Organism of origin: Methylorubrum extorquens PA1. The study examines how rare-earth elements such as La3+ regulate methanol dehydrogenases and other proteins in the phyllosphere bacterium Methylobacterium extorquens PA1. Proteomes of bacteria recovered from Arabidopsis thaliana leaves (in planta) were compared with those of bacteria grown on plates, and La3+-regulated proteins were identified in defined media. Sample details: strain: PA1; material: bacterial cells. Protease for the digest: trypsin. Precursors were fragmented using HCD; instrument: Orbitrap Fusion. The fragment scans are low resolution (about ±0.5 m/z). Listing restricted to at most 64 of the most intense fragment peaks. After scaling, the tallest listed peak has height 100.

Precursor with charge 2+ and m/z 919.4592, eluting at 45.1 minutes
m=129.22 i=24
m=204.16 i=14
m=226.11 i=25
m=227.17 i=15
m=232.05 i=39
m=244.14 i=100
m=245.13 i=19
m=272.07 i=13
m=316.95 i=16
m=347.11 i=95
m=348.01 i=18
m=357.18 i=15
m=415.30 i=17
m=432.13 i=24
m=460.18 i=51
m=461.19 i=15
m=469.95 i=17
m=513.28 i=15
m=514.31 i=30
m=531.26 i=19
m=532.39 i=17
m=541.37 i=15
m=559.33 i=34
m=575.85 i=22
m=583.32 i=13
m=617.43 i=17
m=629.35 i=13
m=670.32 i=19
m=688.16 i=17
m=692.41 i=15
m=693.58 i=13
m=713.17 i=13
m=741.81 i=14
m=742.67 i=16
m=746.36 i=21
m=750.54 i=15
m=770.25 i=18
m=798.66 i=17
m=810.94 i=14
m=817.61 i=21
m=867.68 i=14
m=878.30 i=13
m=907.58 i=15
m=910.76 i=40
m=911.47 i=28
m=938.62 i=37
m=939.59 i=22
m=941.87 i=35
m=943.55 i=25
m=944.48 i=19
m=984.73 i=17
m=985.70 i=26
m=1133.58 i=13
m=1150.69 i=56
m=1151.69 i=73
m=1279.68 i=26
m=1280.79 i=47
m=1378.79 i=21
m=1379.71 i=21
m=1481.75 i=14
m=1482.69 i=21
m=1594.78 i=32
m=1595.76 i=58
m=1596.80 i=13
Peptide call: C(+57.02)ADIVEPDARQPELPK
Confidence: 99%
Share of listed intensity explained: 52%
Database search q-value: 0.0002
Observed mass: 1836.904 Da
Annotated peaks:
  244.14 y2
  357.18 y3
  583.32 y5
  938.62 y8
  469.95 y8²⁺
  1150.69 y10
  575.85 y10²⁺
  1279.68 y11
  1378.79 y12
  746.36 y13²⁺
  232.05 b2
  347.11 b3
  460.18 b4
  559.33 b5
  688.16 b6
  1481.75 b13
  1594.78 b14
  226.11 y2-H2O
  1133.58 y10-NH3
  541.37 b5-H2O
  670.32 b6-H2O
  204.16 a2
  432.13 a4
  531.26 a5
  910.76 p-H2O²⁺
  461.19 b4 isotope
  939.59 y8 isotope
  1379.71 y12 isotope